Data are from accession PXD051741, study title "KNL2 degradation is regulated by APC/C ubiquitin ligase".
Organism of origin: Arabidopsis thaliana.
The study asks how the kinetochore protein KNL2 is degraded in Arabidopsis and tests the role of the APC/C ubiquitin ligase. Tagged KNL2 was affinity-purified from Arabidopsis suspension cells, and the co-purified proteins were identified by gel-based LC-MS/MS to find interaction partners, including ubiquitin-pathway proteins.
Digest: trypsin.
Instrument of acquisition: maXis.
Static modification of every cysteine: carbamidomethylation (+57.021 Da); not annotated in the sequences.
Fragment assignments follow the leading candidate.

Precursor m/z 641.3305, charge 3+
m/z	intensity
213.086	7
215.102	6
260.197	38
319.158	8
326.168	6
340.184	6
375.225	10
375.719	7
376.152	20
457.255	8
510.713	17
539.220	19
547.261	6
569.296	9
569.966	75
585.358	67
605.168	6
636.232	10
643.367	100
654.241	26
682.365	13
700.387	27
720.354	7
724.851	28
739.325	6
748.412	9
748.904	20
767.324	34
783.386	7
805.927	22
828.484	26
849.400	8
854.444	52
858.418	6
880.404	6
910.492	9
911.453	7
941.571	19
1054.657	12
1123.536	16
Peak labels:
260.20  y2
375.23  y3
585.36  y5
700.39  y6
828.48  y7
941.57  y8
1054.66  y9
748.41  y12++
805.93  y13++
854.44  y14++
569.97  y14+++
215.10  b2
682.37  y6-H2O
376.15  int(PDY)
654.24  int(PDYYD)
767.32  int(PDYYDI)
Best match: DVPDYYDIIKDPIDLK (firm)
Explained intensity: 58% | Measured neutral mass: 1920.970 Da | Residues whose order the peaks leave open: D1-V2, Y5-D7, P12-I13, L15-K16